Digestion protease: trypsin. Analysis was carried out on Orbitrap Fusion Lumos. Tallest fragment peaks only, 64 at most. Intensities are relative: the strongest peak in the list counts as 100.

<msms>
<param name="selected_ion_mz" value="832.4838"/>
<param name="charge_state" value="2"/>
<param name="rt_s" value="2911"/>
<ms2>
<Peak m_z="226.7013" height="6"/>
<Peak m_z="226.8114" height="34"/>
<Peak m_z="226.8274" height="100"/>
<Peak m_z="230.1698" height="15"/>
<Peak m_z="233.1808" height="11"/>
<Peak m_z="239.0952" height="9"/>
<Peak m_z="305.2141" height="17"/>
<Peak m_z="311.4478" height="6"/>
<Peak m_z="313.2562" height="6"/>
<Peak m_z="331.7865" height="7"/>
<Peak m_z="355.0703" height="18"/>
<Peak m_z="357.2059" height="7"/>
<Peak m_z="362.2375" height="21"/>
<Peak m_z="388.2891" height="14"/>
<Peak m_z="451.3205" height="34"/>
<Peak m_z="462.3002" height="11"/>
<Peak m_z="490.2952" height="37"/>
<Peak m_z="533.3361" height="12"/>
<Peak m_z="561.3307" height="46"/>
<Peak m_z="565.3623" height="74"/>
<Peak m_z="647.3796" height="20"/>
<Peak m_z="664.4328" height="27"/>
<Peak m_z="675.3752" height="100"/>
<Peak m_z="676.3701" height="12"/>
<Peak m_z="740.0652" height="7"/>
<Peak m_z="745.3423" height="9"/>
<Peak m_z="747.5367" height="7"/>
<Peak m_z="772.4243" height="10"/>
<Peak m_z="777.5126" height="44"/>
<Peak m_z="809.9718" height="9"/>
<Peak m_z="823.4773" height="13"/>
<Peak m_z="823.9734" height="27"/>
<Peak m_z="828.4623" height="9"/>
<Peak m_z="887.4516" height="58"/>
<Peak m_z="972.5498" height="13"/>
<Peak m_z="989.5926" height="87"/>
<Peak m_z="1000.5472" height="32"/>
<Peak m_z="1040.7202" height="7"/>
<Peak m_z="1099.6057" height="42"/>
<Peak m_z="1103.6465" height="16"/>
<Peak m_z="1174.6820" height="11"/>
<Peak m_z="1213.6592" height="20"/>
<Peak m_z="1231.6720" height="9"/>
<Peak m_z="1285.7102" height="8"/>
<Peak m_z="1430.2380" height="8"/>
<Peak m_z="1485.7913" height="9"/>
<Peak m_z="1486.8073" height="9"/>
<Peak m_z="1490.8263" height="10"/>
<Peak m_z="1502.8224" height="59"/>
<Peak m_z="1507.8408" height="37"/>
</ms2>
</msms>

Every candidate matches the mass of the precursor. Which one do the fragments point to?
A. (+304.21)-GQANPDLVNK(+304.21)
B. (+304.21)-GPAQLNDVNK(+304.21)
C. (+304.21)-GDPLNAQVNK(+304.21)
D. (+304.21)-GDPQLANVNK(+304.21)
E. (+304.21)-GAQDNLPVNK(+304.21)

(A)
b and y ions matched to peaks: 16 for A, 7 for B, 7 for C, 7 for D and 11 for E.

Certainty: 99%
Annotated peaks: 305.2141 whole tag | 362.2375 b1 | 451.3205 y1 | 462.3002 a2 | 490.2952 b2 | 533.3361 a3 | 561.3307 b3 | 565.3623 y2 | 647.3796 a4 | 664.4328 y3 | 675.3752 b4 | 772.4243 b5 | 777.5126 y4 | 823.4773 precursor-H2O^2 | 823.9734 precursor-NH3^2 | 887.4516 b6 | 972.5498 y6-NH3 | 989.5926 y6 | 1000.5472 b7 | 1099.6057 b8 | 1103.6465 y7 | 1174.6820 y8 | 1213.6592 b9 | 1285.7102 y9-NH3